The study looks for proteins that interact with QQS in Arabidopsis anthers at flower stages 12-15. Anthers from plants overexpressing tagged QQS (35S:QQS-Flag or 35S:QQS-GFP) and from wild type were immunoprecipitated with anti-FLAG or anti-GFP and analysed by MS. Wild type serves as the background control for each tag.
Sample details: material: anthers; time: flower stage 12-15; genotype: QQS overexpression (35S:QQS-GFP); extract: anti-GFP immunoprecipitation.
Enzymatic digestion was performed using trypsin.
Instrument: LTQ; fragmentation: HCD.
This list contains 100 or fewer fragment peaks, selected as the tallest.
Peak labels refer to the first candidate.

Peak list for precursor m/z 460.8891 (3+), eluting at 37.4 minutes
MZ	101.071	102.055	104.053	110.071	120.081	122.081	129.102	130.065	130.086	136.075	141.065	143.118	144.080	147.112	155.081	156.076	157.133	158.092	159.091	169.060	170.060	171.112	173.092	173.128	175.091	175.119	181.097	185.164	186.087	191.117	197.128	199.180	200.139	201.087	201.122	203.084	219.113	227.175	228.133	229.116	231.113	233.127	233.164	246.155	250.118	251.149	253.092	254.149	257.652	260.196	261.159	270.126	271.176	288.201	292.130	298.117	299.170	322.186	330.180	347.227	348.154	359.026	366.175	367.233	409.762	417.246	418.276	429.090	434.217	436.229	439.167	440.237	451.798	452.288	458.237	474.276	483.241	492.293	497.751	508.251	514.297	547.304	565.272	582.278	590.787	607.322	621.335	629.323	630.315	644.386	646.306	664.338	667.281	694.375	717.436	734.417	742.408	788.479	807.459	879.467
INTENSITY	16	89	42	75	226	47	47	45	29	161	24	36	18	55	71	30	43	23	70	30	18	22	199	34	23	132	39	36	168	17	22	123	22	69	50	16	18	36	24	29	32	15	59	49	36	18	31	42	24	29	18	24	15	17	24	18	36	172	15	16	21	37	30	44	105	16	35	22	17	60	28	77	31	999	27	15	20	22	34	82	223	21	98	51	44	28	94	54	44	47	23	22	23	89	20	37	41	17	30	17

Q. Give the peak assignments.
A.
m/z 175.119: y1
m/z 417.246: y3
m/z 514.297: y4
m/z 257.652: y4++
m/z 629.323: y5
m/z 742.408: y6
m/z 879.467: y7
m/z 440.237: y7++
m/z 497.751: y8++
m/z 590.787: y9++
m/z 201.087: b2
m/z 158.092: y1-NH3
m/z 582.278: y9-NH3++
m/z 646.306: y10-H2O++
m/z 173.092: a2
m/z 366.175: int(DHL)
m/z 102.055: imm. E
m/z 110.071: imm. H
m/z 159.091: imm. W

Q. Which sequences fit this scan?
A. AEWDHLDPLER [98%]

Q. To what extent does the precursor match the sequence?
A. The calculated m/z equals 460.8896; accordingly, the error equals -1.1 ppm.

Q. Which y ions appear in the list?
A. y1, y3, y4, y5, y6, y7, y8 and y9.